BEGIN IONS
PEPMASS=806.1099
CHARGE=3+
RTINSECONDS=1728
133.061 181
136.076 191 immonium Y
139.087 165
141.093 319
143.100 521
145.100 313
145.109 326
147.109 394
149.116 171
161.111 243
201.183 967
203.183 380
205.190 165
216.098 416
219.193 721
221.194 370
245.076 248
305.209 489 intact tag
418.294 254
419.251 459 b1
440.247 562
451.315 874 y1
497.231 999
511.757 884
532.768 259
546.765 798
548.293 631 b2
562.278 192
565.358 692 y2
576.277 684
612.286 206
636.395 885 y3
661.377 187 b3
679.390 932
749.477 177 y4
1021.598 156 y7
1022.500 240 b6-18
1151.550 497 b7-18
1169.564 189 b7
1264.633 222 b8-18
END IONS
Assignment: (itraq8)-NELTYDEILNTGLANK(itraq8) (99%)
PTMs: an iTRAQ 8-plex tag on the N-terminus and an iTRAQ 8-plex tag on K16
Elemental formula: C92[13C]14H174N26[15N]2O35
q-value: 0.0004
From protein: Photosystem II extrinsic protein O (psbO, B0JTE4)
Protein positions: 32-47
Organism: Microcystis aeruginosa
Neutral mass: 2415.308 Da
Residues whose order the peaks leave open: T4-E7, N10-G12

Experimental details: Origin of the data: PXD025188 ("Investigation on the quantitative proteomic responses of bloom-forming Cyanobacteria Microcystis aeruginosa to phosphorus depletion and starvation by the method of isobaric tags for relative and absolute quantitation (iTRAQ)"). Sample origin: Microcystis aeruginosa. The sample: strain: FACHB-905; material: cells; medium: BG-11 with varied phosphorus; time: 7 days; mixed conditions: phosphorus 5.4 mg/L (2 replicates), 0.054 mg/L (3 replicates), 0 mg/L (3 replicates); fraction: SCX fraction 5. The digestion used trypsin. Acquired on Q Exactive HF with HCD.